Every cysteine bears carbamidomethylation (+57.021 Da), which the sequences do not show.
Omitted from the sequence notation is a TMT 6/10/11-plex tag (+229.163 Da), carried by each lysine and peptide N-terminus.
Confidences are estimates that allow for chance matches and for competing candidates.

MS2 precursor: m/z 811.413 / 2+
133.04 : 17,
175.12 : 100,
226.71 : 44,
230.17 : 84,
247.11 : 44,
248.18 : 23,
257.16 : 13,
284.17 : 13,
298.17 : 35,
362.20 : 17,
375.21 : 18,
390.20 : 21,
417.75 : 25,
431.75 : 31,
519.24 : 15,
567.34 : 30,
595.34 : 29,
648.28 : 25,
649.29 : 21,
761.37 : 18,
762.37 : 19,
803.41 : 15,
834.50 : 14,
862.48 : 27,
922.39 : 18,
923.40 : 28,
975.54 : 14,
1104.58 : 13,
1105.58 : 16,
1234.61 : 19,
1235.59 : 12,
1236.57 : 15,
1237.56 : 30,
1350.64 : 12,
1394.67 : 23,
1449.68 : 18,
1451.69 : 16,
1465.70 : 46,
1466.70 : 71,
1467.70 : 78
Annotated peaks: y1 at 175.12; intact tag at 230.17; b1 at 390.20; b4 at 761.37; imm. C(cam) at 133.04; a1 at 362.20; b2 at 519.24; y2-17 at 257.16
Putative peptide: CEEICLSGGLVR
Chance of being right: 99%
Molecular formula: C64[13C]4H117N18[15N]O22S2 | Monoisotopic mass: 1620.8167 Da | Bonds covered: 4 of 11 | Residues the ladder does not order: E3-I4, C5-V11

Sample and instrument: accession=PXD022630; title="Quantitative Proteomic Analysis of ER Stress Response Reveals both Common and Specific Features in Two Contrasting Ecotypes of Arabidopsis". Sample from Arabidopsis thaliana. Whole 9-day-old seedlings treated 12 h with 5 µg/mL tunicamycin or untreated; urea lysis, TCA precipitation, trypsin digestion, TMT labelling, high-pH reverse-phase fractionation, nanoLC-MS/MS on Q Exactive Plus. The sample: material: whole seedlings. The proteins were cleaved with trypsin. The technique used to fragment the peptides was HCD.